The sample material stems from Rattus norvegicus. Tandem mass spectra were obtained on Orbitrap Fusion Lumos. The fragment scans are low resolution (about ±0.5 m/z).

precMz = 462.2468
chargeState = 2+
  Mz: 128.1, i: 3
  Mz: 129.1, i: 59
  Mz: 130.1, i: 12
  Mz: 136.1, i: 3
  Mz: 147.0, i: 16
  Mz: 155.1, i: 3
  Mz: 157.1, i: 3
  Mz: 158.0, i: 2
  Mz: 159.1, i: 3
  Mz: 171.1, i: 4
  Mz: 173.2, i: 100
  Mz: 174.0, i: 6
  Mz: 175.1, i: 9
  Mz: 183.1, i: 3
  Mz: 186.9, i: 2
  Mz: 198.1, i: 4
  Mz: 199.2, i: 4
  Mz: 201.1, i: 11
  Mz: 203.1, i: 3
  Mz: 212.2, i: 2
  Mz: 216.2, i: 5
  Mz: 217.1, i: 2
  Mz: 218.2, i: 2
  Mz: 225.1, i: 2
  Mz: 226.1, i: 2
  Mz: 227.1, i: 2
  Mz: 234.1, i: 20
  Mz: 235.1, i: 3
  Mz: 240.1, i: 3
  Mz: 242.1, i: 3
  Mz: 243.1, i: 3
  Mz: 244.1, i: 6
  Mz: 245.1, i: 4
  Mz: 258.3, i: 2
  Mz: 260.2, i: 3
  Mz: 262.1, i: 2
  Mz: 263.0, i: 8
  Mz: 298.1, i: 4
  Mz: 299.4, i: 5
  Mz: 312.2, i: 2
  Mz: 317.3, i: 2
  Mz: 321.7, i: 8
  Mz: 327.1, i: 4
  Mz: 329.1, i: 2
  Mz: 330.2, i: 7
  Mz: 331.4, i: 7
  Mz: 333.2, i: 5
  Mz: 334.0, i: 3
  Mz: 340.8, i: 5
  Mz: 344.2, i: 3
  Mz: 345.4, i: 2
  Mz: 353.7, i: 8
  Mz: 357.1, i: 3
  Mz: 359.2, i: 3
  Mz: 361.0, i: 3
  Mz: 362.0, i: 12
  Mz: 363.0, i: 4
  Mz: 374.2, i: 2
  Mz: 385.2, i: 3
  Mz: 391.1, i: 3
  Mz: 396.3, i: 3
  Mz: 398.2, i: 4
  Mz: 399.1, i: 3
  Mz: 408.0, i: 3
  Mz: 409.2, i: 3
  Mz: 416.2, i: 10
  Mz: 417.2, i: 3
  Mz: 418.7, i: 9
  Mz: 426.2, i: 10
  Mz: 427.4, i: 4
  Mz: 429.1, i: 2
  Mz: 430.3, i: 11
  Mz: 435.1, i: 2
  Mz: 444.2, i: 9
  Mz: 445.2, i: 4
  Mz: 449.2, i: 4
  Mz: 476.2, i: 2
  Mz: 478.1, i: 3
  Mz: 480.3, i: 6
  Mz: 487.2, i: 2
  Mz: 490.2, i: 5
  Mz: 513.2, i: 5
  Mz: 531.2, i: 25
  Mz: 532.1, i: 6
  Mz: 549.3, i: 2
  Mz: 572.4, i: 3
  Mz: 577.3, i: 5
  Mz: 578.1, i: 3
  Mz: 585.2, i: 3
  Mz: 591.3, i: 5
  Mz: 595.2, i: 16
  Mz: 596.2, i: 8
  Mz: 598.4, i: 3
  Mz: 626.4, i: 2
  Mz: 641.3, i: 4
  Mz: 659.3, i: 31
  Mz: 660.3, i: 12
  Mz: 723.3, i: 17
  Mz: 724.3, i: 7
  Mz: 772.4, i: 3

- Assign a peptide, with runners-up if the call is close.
  SLKDM(ox)VSK, probability 99%

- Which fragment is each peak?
  147.0: y1 +K, 234.1: y2 +S, 333.2: y3 +V, 595.2: y5 +DM(ox), 723.3: y6 +K, 418.7: y7^2 +L, 201.1: b2 +SL, 329.1: b3 +K, 444.2: b4 +D, 129.1: y1-H2O, 183.1: b2-H2O, 312.2: b3-NH3, 426.2: b4-H2O, 173.2: a2, 416.2: a4, 427.4: b4-H2O M+1, 596.2: y5 M+1, 724.3: y6 M+1

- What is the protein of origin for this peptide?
  6-phosphogluconate dehydrogenase, decarboxylating (Pgd, P85968), residues 57 to 64.

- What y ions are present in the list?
  y1, y2, y3, y5, y6 and y7.